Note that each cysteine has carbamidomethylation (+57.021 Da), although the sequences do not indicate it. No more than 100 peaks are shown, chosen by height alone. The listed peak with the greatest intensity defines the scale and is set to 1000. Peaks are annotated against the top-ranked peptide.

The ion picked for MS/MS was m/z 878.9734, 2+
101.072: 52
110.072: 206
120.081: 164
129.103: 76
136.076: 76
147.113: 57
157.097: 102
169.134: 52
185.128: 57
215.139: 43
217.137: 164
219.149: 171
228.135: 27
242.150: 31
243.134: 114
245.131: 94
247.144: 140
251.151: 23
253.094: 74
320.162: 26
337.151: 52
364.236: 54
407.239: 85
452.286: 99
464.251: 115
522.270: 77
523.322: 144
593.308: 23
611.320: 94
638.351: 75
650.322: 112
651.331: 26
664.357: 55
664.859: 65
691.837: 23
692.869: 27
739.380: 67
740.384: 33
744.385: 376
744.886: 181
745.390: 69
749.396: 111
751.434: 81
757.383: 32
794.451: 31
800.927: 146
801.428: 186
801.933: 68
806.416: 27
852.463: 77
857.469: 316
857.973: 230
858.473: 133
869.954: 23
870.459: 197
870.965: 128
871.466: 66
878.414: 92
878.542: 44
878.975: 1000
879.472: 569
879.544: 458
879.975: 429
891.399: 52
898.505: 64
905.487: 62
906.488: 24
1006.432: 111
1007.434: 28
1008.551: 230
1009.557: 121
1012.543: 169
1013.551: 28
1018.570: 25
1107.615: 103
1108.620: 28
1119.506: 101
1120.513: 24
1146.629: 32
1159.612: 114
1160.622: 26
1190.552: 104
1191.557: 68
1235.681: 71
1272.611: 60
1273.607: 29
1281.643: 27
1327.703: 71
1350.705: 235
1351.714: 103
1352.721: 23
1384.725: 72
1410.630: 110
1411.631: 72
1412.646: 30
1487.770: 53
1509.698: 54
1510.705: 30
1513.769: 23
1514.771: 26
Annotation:
147.113,y1
464.251,y4
611.320,y5
739.380,y6
852.463,y7
1008.551,y9
1107.615,y10
1235.681,y11
1487.770,y13
744.385,y13 2+
800.927,y14 2+
157.097,b1
407.239,b3
522.270,b4
650.322,b5
749.396,b6
806.416,b7
905.487,b8
1018.570,b9
1146.629,b10
1350.705,b12
638.351,b11-H2O 2+
129.103,a1
870.459,precursor-NH3 2+
878.975,precursor 2+
228.135,int QV
242.150,int IQ
251.151,int LH
253.094,int HD
101.072,Q immonium
110.072,H immonium
120.081,F immonium
136.076,Y immonium
651.331,b5 iso1
740.384,y6 iso1
744.886,y13 2+ iso1
745.390,y13 2+ iso2
801.428,y14 2+ iso1
801.933,y14 2+ iso2
870.965,precursor-NH3 2+ iso1
871.466,precursor-NH3 2+ iso2
879.472,precursor 2+ iso1
879.975,precursor 2+ iso2
906.488,b8 iso1
1009.557,y9 iso1
1108.620,y10 iso1
1351.714,b12 iso1
1352.721,b12 iso2
What it could be:
  (carb)-LLHDQVGVIQFGPYK - 0.99
Mods: carbamylation on the N-terminus
Formula: C82H125N21O22
Calculated mass: 1755.9308 Da
Intensity explained: 59%
Cleavages seen: 13 of 14
Precursor neutral mass: 1755.932 Da

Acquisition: Organism: Homo sapiens. enzyme=trypsin. Fragmentation was done with HCD.